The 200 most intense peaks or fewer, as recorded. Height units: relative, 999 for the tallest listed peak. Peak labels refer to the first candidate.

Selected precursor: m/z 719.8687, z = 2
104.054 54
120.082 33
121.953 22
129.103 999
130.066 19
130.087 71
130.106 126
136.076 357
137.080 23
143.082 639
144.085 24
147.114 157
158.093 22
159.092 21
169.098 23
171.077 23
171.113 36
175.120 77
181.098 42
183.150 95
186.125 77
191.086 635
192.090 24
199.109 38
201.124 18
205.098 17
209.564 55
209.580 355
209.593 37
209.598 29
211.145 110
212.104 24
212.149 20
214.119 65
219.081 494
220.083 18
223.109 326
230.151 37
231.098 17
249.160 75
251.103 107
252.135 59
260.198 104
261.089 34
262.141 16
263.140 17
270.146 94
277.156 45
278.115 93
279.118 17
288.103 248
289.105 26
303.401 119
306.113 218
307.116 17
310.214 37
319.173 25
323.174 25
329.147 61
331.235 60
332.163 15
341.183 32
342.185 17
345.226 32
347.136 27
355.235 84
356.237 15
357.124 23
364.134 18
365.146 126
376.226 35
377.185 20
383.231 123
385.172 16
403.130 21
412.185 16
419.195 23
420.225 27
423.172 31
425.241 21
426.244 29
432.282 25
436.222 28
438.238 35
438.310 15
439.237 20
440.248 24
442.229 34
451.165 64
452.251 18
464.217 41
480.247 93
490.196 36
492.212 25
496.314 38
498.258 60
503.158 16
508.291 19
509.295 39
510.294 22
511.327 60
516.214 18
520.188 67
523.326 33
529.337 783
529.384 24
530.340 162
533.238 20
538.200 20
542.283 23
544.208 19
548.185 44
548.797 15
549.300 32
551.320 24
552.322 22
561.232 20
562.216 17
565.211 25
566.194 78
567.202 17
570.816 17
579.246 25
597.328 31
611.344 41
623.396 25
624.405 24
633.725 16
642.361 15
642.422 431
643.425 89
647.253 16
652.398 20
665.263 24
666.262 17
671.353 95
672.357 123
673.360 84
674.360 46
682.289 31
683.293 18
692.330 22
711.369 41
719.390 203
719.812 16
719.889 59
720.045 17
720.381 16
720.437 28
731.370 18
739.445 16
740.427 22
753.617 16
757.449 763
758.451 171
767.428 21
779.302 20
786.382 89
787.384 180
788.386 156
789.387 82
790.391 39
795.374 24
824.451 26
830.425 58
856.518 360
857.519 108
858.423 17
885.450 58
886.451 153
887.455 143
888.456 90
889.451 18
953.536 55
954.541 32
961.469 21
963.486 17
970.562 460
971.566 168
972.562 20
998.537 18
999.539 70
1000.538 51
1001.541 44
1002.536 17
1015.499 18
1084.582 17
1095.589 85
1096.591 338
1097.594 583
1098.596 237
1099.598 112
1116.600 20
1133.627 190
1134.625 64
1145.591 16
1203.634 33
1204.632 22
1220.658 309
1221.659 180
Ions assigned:
y1 147.114
y2 260.198
y3 331.235
y4 432.282
y5 529.337
y6 642.422
y7 757.449
y8 856.518
y9 970.562
y10 1133.627
y11 1220.658
b2 219.081
b3 306.113
b6 682.289
y1-H2O 129.103
y1-NH3 130.087
y5-H2O 511.327
y7-H2O 739.445
y7-NH3 740.427
y9-NH3 953.536
y10-NH3 1116.600
y11-NH3 1203.634
b3-H2O 288.103
b4-H2O 451.165
b5-H2O 565.211
b5-NH3 566.194
b6-NH3 665.263
b7-H2O 779.302
a2 191.086
a3 278.115
int(PT-CO) 171.113
int(PT-H2O) 181.098
int(LP-CO) 183.150
int(NV-CO) 186.125
int(PT) 199.109
int(LP) 211.145
int(NV) 214.119
int(SY-CO) 223.109
int(SY) 251.103
int(PTA-H2O) 252.135
int(PTA) 270.146
int(NVD) 329.147
int(SYN-H2O) 347.136
int(SYN) 365.146
int(YNV) 377.185
int(LPTA) 383.231
int(VDLP) 425.241
int(NVDL) 442.229
int(SYNV) 464.217
int(YNVD) 492.212
imm(M) 104.054
imm(Y) 136.076
y1-H2O isotope 130.106
imm(Y) isotope 137.080
a2 isotope 192.090
int(LP) isotope 212.149
b2 isotope 220.083
a3 isotope 279.118
b3-H2O isotope 289.105
b3 isotope 307.116
y5 isotope 530.340
b5-NH3 isotope 567.202
y6 isotope 643.425
b6-NH3 isotope 666.262
b6 isotope 683.293
y7 isotope 758.451
y8 isotope 857.519
y9-NH3 isotope 954.541
y9 isotope 971.566
y9 2nd isotope 972.562
y10 isotope 1134.625
y11-NH3 isotope 1204.632
y11 isotope 1221.659
Proposed peptide: SMSYNVDLPTAIK
Conf.: secure, 99%
PTMs: none
Calculated mass: 1437.7174 Da
Mass error: +3.8 ppm
Matched intensity: 59%
Measured neutral mass: 1437.723 Da
Specificity: one end was not made by the enzyme
Order not shown by the fragments: S1-M2

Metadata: Organism of origin: Drosophila melanogaster. Peptides were generated by digestion with trypsin. The fragmentation method was HCD.